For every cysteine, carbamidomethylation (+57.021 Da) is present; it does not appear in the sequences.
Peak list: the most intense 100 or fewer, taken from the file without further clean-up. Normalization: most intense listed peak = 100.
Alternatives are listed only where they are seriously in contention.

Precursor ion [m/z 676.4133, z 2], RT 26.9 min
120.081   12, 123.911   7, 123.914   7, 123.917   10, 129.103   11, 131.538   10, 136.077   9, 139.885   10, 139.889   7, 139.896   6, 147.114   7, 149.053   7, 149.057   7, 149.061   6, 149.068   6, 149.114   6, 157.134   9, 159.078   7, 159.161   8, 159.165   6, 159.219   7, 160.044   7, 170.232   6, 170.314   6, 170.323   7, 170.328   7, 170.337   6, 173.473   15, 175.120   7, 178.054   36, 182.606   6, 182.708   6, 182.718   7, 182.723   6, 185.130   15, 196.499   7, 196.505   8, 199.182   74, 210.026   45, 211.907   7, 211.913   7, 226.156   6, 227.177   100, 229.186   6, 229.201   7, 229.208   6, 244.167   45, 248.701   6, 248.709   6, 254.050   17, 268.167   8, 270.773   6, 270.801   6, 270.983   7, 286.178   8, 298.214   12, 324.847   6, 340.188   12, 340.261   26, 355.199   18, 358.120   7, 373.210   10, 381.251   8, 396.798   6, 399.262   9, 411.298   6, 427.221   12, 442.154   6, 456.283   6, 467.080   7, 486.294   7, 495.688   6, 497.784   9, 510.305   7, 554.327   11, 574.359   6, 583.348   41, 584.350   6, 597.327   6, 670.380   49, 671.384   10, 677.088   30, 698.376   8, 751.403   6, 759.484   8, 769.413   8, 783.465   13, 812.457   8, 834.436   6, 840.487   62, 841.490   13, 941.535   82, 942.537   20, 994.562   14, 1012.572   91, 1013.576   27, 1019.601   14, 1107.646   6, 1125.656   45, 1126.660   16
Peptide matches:
  LLIATGISPIEPK (99%)
Modified residues: none; Calculated mass: 1350.8123 Da; Intensity explained: 63%; From protein: Putative NADH oxidase (BPHG, Q1Q017); Taxon: Kuenenia stuttgartiensis; Neutral mass: 1350.812 Da; Order not fixed by the main ion series: none
Peaks accounted for: y1-H2O 129.103; y1 147.114; int(IA-CO) 157.134; int(TG) 159.078; int(IA) 185.130; a2 199.182; y2-H2O 226.156; b2 227.177; y2 244.167; int(IAT-H2O) 268.167; int(IAT) 286.178; int(LIA) 298.214; int(PIE) 340.188; b3 340.261; y3-H2O 355.199; y3 373.210; int(LIAT) 399.262; b4 411.298; int(SPIE) 427.221; y4 486.294; y10-H2O++ 497.784; y11-H2O++ 554.327; y5 583.348; y5 isotope 584.350; y6 670.380; y6 isotope 671.384; y7 783.465; y8 840.487; y8 isotope 841.490; y9 941.535; y9 isotope 942.537; y10-H2O 994.562; y10 1012.572; y10 isotope 1013.576; y11-H2O 1107.646; y11 1125.656; y11 isotope 1126.660

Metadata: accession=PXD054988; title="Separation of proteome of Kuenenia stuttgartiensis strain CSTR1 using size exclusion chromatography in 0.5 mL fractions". Taxon: Candidatus Kuenenia stuttgartensis. Conditions of this sample: run type: fraction series; strain: CSTR1; material: cell extract; extract: size exclusion fraction F18 (0.5 mL); fraction: F18. The protease here was trypsin. MS instrument: Orbitrap Fusion | fragmentation: HCD.